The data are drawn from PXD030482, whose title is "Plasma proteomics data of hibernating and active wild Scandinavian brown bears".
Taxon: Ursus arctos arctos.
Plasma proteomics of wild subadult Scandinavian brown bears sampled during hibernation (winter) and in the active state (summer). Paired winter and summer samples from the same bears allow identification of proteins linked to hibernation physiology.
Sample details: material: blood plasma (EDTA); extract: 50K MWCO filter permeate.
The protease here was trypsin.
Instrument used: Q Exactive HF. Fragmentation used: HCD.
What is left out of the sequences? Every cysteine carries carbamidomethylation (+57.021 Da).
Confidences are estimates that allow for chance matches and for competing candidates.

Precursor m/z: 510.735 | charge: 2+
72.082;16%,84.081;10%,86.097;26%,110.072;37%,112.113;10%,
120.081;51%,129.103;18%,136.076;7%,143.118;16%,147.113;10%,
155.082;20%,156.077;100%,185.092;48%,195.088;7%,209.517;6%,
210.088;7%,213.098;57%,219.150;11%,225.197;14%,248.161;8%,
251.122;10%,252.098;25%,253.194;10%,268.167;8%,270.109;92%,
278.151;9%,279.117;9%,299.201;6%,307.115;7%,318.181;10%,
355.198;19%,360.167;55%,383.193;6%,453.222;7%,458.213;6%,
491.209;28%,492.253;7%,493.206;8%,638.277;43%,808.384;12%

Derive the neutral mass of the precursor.
1019.455 Da, from (m/z − 1.00728) × 2.

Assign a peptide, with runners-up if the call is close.
DPGIFMFGH, probability 99%

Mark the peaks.
imm L/I = 86.097, imm H = 110.072, imm F = 120.081, internal PG = 155.082, y(1) = 156.077, a(2) = 185.092, y(2)-H2O = 195.088, y(2) = 213.098, internal FM-CO = 251.122, b(3)-H2O = 252.098, internal PGI = 268.167, b(3) = 270.109, internal FM = 279.117, internal GIF = 318.181, a(4) = 355.198, y(3) = 360.167, b(4) = 383.193, y(8)++ = 453.222, y(4) = 491.209, y(5) = 638.277

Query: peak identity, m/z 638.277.
You are looking at y(5) at m/z 638.277, which corresponds to the last 5 residues (FMFGH), charge 1+.

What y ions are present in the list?
y1, y2, y3, y4, y5 and y8.

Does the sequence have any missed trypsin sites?
The peptide contains none.

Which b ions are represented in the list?
b3 and b4.